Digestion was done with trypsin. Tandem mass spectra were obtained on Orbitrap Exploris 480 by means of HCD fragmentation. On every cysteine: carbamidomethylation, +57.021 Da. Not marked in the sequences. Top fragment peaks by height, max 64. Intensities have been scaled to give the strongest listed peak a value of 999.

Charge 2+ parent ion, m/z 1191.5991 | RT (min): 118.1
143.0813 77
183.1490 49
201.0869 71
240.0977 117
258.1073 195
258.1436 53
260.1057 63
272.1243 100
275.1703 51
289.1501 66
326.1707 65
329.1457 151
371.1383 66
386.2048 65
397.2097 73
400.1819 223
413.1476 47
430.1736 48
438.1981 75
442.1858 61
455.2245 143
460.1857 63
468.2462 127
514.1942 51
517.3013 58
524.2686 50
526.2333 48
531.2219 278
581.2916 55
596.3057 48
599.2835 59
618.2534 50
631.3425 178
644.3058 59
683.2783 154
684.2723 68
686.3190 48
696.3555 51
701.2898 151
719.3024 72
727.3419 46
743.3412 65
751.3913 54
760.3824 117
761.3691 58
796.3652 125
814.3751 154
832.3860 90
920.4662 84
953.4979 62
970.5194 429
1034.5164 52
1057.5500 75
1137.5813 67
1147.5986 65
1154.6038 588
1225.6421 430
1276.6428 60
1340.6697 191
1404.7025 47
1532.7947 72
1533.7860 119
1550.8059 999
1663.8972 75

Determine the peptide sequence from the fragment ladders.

The 2+ precursor at m/z 1191.5991 corresponds to a neutral mass of 2381.184 Da.

The y series is read from the C-terminus and starts from water plus a proton (19.018):
y2 275.1703: +256.1525 = a gap (could be K + Q, in either order)
y4 517.3013: +242.1310 = a gap (could be E + L/I, or K + N, in either order)
y5 631.3425: +114.0412 = N
y6 760.3824: +129.0399 = E
y8 970.5194: +210.1370 = a gap (could be L/I + P, in either order)
y9 1057.5500: +87.0306 = S
y10 1154.6038: +97.0538 = P
y11 1225.6421: +71.0383 = A
y12 1340.6697: +115.0276 = D
y14 1550.8059: +210.1362 = a gap (could be L/I + P, in either order)
y15 1663.8972: +113.0913 = L/I
Step from the final y ion to the whole peptide (MH+): 718.29 = a gap that this step does not resolve

b ions: N-terminus first, starting mass one proton (1.007):
b2 143.0813: +142.0740 = perhaps A + A
b3 272.1243: +129.0430 = E
b4 400.1819: +128.0576 = Q
b5 531.2219: +131.0400 = M
b6 618.2534: +87.0315 = S
b7 719.3024: +101.0490 = T
b8 832.3860: +113.0836 = L/I

These singly charged ions give only part of the sequence: [142.0740 Da]EQMSTL[210.1362 Da]DAPS[210.1370 Da]EN[242.1310 Da][256.1525 Da]. L = Leu or Ile.

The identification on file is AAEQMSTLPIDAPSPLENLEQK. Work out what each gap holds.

The gap of 142.0740 is AA, calculated 142.074.
The gap of 210.1362 is PI, calculated 210.137.
The gap of 210.1370 is PL, calculated 210.137.
The gap of 242.1310 is LE, calculated 242.127.
The gap of 256.1525 is QK, calculated 256.154.
Total: 2381.178 Da calculated, 2381.184 Da from the precursor.

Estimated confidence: firm
Labelled peaks:
1550.8059 y14
1154.6038 y10
1225.6421 y11
970.5194 y8
531.2219 b5
400.1819 b4
258.1073 internal-EQ
1340.6697 y12
631.3425 y5
814.3751 b8-H2O
329.1457 internal-AEQ
701.2898 b7-H2O
1533.7860 y14-NH3
760.3824 y6
240.0977 internal-EQ-H2O
272.1243 b3
832.3860 b8
143.0813 b2
1057.5500 y9
1663.8972 y15
397.2097 internal-PIDA
1532.7947 y14-H2O
719.3024 b7
201.0869 internal-AE
1137.5813 y10-NH3
326.1707 internal-PID
386.2048 y3-H2O
260.1057 internal-QM
460.1857 internal-AEQM
953.4979 y8-NH3
517.3013 y4
581.2916 internal-PIDAPS
258.1436 y2-NH3
696.3555 internal-PLENLE
514.1942 b5-NH3
275.1703 y2
524.2686 internal-PSPLE
618.2534 b6